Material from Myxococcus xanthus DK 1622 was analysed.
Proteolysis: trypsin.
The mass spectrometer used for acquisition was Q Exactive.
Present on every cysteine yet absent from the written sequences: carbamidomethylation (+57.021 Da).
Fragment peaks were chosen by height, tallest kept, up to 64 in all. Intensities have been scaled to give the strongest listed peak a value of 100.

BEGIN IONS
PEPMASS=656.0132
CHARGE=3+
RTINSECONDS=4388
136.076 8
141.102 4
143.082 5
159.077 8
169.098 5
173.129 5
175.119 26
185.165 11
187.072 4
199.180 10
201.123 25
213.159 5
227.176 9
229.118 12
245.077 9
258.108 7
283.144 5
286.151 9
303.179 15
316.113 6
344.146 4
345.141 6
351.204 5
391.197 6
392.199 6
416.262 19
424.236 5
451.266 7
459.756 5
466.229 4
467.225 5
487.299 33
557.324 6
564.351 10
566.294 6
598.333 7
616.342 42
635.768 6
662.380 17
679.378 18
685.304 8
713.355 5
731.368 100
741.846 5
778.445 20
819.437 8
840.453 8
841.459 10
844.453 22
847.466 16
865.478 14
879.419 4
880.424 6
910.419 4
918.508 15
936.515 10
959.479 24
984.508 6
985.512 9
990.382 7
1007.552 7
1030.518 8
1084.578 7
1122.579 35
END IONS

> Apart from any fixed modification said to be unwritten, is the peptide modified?
Nope.

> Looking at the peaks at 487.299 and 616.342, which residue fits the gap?
A gap of 129.043 fits glutamate (E), residue mass 129.043.

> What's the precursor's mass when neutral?
Neutral mass = 3 × (m/z − 1.00728) = 1965.018 Da.

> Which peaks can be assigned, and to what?
175.12 y1 +R; 303.18 y2 +Q; 416.26 y3 +L; 487.30 y4 +A; 616.34 y5 +E; 731.37 y6 +D; 844.45 y7 +I; 959.48 y8 +D; 1030.52 y9 +A; 213.16 b2 +LV; 451.27 b4 +TH; 564.35 b5 +L; 679.38 b6 +D; 778.45 b7 +V; 865.48 b8 +S; 936.52 b9 +A; 1007.55 b10 +A; 1122.58 b11 +D; 286.15 y2-NH3; 598.33 y5-H2O; 713.36 y6-H2O; 847.47 b8-H2O; 424.24 b8-H2O²⁺; 918.51 b9-H2O; 459.76 b9-H2O²⁺; 185.17 a2; 143.08 internal-AA; 159.08 internal-SA; 173.13 internal-VT-CO; 187.07 internal-AD; 201.12 internal-VT; 229.12 internal-LD; 245.08 internal-DE; 258.11 internal-AAD; 316.11 internal-DEA; 344.15 internal-DID; 345.14 internal-SAAD; 467.23 internal-THLD

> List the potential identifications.
LVTHLDVSAADIDEALQR (confident)

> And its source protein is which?
L-allo-threonine aldolase (MXAN_1432, Q1DCD4), residues 318 to 335.

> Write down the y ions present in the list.
y1, y2, y3, y4, y5, y6, y7, y8 and y9.

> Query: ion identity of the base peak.
The signal at m/z 731.368 corresponds to y6, namely the last 6 residues (DEALQR), charge 1+.